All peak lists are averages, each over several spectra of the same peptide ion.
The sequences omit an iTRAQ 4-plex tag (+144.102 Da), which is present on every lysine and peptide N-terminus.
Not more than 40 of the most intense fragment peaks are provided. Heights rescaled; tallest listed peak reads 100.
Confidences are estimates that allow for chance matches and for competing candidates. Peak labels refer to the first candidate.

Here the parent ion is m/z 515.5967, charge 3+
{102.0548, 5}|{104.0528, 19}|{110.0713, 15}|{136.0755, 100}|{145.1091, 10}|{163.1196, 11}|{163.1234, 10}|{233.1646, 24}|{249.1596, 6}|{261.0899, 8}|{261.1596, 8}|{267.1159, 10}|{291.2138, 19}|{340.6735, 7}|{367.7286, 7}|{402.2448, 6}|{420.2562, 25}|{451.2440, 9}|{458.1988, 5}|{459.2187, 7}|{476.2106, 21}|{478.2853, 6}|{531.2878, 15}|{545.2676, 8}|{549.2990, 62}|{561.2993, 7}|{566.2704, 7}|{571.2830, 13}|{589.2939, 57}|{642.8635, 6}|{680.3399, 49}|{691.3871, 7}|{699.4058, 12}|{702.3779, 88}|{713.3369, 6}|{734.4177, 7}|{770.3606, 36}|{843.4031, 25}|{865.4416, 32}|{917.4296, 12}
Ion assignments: y1 +K 291.2138; y2 +E 420.2562; y3 +E 549.2990; y4 +M 680.3399; y4++ 340.6735; y5 +Y 843.4031; b3 +DDT 476.2106; b4 +I 589.2939; b5 +L 702.3779; b6 +Y 865.4416; y2-H2O 402.2448; y3-H2O 531.2878; b3-H2O 458.1988; b4-H2O 571.2830; a4 561.2993; int ME 261.0899; E immonium 102.0548; M immonium 104.0528; Y immonium 136.0755; whole tag 145.1091
Best match: DDTILYMEEK 0.99
Order not fixed by the main ion series: D1-T3

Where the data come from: Species of origin: Plasmodium falciparum. How were the ions fragmented? By HCD.